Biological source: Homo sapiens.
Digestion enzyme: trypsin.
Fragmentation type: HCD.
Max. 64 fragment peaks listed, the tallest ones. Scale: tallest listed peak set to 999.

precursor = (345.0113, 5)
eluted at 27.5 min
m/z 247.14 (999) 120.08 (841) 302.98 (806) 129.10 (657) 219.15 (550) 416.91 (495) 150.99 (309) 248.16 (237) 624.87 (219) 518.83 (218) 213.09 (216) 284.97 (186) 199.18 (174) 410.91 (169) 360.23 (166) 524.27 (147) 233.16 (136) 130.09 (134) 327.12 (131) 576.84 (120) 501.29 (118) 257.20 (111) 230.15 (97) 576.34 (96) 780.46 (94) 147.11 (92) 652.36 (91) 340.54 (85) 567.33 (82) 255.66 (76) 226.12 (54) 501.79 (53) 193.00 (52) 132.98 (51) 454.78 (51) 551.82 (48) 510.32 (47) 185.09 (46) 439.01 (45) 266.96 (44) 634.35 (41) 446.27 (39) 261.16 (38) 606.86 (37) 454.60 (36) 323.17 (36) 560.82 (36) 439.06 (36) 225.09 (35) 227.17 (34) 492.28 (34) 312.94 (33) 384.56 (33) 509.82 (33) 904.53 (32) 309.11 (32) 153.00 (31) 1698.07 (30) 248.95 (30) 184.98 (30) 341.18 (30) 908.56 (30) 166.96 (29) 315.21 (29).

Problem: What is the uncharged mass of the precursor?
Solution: From (m/z − 1.00728) × 5 we get 1720.020 Da.

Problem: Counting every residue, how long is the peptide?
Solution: 14 amino acid residues.

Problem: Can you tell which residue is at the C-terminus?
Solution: K = lysine.

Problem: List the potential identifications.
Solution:
1) VFLLPDKKKKFETK - confident

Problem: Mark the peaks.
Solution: {"120.08": "immonium F", "129.10": "y1-H2O", "130.09": "y1-NH3", "147.11": "y1", "185.09": "internal PD-CO", "199.18": "internal LL-CO", "213.09": "internal PD", "219.15": "a2", "227.17": "internal LL", "230.15": "y2-H2O", "233.16": "internal FL-CO", "247.14": "b2", "248.16": "y2", "257.20": "internal KK", "261.16": "internal FL", "341.18": "internal PDK", "360.23": "b3", "384.56": "y9+++", "416.91": "y10+++", "446.27": "y7-NH3++", "454.60": "y11+++", "454.78": "y7++", "509.82": "y8-H2O++", "510.32": "y8-NH3++", "518.83": "y8++", "524.27": "y4", "567.33": "y9-H2O++", "576.34": "y9++", "576.84": "y9++ isotope", "624.87": "y10++", "634.35": "y5-H2O", "652.36": "y5", "780.46": "y6", "908.56": "y7"}

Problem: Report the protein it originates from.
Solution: Synaptotagmin-1 (SYT1, P21579), residues 184 to 197.